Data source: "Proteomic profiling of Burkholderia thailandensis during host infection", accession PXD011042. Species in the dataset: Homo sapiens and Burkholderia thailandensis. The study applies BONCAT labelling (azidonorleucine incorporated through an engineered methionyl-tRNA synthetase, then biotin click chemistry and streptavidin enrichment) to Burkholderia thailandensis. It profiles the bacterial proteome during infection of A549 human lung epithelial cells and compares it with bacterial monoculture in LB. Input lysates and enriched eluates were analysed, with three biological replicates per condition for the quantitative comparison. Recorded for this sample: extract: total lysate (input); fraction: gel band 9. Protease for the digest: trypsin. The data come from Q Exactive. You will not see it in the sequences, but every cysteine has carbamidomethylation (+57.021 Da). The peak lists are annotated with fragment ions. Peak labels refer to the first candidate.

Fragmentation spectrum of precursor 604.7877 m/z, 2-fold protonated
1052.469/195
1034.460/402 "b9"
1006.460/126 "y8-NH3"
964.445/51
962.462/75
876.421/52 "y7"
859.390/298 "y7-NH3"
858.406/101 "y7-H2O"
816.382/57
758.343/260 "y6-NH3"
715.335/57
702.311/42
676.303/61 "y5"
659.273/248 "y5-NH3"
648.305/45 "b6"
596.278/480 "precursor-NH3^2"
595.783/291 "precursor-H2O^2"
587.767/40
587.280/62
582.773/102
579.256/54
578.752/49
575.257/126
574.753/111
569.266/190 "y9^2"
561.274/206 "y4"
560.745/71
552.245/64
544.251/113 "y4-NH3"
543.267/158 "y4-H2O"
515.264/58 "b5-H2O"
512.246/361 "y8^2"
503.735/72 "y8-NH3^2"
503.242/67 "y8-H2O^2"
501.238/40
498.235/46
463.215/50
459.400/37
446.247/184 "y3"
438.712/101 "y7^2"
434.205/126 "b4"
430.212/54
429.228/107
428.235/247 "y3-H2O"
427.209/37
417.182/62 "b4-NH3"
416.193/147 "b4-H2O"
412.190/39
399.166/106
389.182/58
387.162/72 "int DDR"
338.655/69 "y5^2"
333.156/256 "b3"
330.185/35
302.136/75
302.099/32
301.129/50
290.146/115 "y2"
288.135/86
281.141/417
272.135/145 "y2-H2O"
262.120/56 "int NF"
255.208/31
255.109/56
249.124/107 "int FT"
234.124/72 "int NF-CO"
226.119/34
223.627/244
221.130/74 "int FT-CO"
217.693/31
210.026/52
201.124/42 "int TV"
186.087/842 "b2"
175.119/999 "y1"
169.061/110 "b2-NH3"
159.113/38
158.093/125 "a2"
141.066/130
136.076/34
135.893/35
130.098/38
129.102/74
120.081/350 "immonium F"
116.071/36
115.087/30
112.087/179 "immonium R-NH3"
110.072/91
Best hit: ANFTVDDRDR
Conf.: 99%
Mods: none; Explained intensity: 70%; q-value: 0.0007; Protein's organism: Burkholderia thailandensis